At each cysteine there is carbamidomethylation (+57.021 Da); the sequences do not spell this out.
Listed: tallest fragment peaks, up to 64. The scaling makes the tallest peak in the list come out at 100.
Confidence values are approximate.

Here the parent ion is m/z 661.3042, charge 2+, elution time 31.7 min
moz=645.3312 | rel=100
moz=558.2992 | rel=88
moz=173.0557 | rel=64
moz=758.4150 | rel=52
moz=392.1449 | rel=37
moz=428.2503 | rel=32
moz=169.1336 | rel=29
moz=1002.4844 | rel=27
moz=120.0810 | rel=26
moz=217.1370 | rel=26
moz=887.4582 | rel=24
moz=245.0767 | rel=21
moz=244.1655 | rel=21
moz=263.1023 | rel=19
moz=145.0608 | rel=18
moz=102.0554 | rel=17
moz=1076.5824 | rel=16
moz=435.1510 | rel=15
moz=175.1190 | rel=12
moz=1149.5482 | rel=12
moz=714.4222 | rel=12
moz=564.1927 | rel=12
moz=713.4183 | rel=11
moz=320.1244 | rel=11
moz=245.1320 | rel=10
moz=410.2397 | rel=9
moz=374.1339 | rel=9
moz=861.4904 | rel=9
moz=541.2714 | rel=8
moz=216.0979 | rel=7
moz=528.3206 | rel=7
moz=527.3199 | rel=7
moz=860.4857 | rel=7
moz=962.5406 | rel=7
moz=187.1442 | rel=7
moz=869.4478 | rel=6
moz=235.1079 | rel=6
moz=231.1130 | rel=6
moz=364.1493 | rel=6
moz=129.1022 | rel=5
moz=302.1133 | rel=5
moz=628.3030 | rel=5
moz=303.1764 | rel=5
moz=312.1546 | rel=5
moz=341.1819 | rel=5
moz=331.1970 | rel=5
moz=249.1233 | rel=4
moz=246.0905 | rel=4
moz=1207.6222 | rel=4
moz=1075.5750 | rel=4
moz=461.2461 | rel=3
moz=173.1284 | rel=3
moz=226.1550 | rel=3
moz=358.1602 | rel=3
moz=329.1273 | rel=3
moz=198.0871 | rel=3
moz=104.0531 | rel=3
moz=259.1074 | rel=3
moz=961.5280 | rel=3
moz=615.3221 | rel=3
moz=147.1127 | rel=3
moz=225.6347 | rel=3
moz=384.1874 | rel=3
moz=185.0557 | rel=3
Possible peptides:
#1 [Carbamyl]-EFDELSPSAQR | strong
Error: -0.6 ppm
Backbone bonds with an ion: 9 of 10
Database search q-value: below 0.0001
Protein's organism: Mus musculus
Neutral mass: 1320.594 Da
Ion assignments:
102.06 imm E
120.08 imm F
145.06 a1
173.06 b1
175.12 y1
235.11 int(FD-CO)
245.08 int(DE)
263.10 int(FD)
302.11 b2-H2O
303.18 y2
320.12 b2
358.16 int(DEL)
374.13 int(FDE-H2O)
384.19 int(PSAQ)
392.14 int(FDE)
435.15 b3
461.25 y4
541.27 y5-NH3
558.30 y5
564.19 b4
628.30 y6-NH3
645.33 y6
758.42 y7
869.45 y8-H2O
887.46 y8
1002.48 y9
1149.55 y10

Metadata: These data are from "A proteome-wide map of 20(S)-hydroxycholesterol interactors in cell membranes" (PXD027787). Biological source: Mus musculus. The sample: strain: NIH3T3; material: cell lysate; extract: biotinylated 20(S)-hydroxycholesterol probe pulldown. Peptides were produced with trypsin as the protease. MS/MS fragmentation: HCD.